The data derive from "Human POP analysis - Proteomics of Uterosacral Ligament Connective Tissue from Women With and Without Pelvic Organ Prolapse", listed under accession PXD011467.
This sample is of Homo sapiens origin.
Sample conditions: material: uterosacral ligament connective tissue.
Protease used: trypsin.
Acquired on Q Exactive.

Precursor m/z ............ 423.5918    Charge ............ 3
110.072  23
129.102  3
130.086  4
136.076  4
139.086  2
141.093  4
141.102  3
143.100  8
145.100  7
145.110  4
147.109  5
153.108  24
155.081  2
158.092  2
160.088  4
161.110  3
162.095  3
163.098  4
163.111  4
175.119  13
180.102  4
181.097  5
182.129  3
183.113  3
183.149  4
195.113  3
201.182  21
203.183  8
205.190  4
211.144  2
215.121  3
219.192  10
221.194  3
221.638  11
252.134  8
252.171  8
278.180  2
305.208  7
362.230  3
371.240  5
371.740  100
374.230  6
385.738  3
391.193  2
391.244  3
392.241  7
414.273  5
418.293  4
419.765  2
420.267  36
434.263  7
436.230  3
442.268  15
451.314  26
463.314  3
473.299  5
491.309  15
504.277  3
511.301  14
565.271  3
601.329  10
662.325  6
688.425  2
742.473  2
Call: (+304.21)-HLLPLTDR (almost certain)
Elemental formula: C50[13C]7H97N16[15N]O15
Calculated mass: 1267.7555 Da
Error: -1.5 ppm
Matched intensity: 16%
Bonds covered: 6 of 7
From protein: Integrin beta-5 (ITGB5, P18084)
Location: 219-226
Taxon: Homo sapiens
Precursor neutral mass: 1267.754 Da
Annotated peaks: 175.119 y1 | 391.193 y3 | 504.277 y4 | 601.329 y5 | 442.268 b1 | 221.638 b1++ | 278.180 b2++ | 158.092 y1-NH3 | 414.273 a1 | 110.072 imm H